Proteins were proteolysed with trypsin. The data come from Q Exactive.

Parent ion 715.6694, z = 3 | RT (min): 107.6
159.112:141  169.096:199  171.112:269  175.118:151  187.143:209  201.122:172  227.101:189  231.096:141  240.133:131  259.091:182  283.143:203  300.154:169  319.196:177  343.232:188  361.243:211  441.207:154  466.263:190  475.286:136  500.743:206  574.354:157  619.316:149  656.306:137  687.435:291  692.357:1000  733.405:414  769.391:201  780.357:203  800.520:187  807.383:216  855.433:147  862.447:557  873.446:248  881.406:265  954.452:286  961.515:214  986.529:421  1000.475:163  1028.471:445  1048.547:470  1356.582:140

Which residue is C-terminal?
That is lysine (K).

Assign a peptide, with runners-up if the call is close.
{"PAAGRPDDTFYFDPEFTAK": "99%"}

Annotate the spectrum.
| m/z | ion |
|---|---|
| 169.096 | b2 |
| 201.122 | y2-NH3 |
| 240.133 | b3 |
| 319.196 | y3 |
| 441.207 | b9++ |
| 466.263 | y4 |
| 692.357 | y6 |
| 780.357 | b8 |
| 807.383 | y7 |
| 881.406 | b9 |
| 954.452 | y8 |
| 1000.475 | a10 |
| 1028.471 | b10 |

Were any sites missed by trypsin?
No.

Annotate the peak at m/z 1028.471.
The ion at m/z 1028.471 is b10, corresponding to the first 10 residues (PAAGRPDDTF), charge 1+.

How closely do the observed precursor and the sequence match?
The m/z calculates to 715.6690, so the error is +0.6 ppm.

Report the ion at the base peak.
Assignment for m/z 692.357: y6, i.e. the last 6 residues (PEFTAK), charge 1+.